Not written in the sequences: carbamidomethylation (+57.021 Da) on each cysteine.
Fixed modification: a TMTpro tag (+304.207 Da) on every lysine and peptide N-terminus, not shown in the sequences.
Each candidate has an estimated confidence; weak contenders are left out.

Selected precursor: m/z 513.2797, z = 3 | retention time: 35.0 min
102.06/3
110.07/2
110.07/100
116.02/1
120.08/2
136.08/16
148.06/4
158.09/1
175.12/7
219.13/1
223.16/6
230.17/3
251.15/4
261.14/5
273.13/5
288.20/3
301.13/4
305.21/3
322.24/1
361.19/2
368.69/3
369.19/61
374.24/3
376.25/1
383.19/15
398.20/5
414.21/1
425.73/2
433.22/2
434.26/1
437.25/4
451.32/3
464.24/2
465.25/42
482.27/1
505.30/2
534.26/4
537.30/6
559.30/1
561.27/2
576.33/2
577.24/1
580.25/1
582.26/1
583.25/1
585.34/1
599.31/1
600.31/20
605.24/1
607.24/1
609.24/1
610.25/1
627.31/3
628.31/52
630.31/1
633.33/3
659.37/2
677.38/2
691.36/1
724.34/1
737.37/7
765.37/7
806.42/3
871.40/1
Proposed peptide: AEATEVVTGSNR 90%
Modifications: only the fixed ones
Explained intensity: 7%
Precursor neutral mass: 1536.817 Da
Stretches of unproven order: G9-N11
Peak identities: 102.06 is immonium E | 158.09 is y1-NH3 | 175.12 is y1 | 305.21 is intact tag | 376.25 is b1 | 433.22 is y4 | 505.30 is b2 | 534.26 is y5 | 576.33 is b3 | 633.33 is y6 | 659.37 is b4-H2O | 677.38 is b4 | 806.42 is b5

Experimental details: Source species: Arabidopsis thaliana. Experimental condition: material: seedlings; medium: MS solid medium. The protease here was trypsin. Acquired on Q Exactive HF with HCD.